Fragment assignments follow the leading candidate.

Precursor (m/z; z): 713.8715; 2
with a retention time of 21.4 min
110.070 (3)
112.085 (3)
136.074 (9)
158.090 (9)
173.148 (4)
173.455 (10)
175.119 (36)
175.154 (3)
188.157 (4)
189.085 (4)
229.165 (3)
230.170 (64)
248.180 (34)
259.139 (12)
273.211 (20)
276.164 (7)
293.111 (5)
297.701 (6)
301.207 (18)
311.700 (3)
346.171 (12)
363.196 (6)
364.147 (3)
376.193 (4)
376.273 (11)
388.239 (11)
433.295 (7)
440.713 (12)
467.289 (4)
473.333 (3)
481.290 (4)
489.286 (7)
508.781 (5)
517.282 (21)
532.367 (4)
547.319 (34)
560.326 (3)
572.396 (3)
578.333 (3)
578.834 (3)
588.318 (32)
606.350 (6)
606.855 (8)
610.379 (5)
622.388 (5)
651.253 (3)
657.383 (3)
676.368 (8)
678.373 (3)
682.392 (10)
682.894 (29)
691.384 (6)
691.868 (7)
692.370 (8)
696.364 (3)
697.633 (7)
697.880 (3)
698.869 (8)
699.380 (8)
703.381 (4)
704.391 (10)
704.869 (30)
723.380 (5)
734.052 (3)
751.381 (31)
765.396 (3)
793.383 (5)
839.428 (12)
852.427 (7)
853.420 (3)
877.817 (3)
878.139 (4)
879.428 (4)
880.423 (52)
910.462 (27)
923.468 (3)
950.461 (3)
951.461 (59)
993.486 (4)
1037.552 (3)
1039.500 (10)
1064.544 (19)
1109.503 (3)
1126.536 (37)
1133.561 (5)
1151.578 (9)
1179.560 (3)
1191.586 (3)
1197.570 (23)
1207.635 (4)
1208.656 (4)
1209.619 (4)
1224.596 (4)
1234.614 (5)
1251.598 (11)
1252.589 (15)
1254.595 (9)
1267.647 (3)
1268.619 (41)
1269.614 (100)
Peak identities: 112.085 [immonium R-NH3], 136.074 [immonium Y], 158.090 [y1-NH3+], 175.119 [y1+], 189.085 [int ST], 230.170 [tag ion], 259.139 [y2-NH3+], 273.211 [a1+], 276.164 [y2+], 293.111 [int YE], 301.207 [b1+], 346.171 [y3-NH3+], 363.196 [y3+], 364.147 [int EAY], 388.239 [b2+], 489.286 [a3+], 517.282 [b3+], 547.319 [y5+], 560.326 [a4+], 588.318 [b4+], 676.368 [y6+], 704.869 [prec-H2O++], 751.381 [b5+], 839.428 [y7+], 852.427 [a6+], 880.423 [b6+], 910.462 [y8+], 923.468 [a7+], 951.461 [b7+], 1039.500 [y9+], 1064.544 [b8+], 1109.503 [y10-NH3+], 1126.536 [y10+], 1133.561 [b9-H2O+], 1151.578 [b9+], 1234.614 [b10-H2O+]
Peptide: [+229.1629]-ASEAYEALSTR [firm]
Elemental formula: C58[13C]4H100N15[15N]O22
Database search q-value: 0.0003
Measured neutral mass: 1425.728 Da
Order taken from the database: none

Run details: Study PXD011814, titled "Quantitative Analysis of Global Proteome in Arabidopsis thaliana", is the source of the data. Derived from Arabidopsis thaliana. Liquid nitrogen grinding, urea lysis, TCA precipitation, trypsin digestion, TMT 6-plex labelling, high pH RP-HPLC into 18 fractions, nanoLC-MS/MS on Q Exactive with EASY-nLC 1000. Conditions of this sample: material: seedling. Digestion enzyme: trypsin. Instrument: Q Exactive; fragmentation: HCD.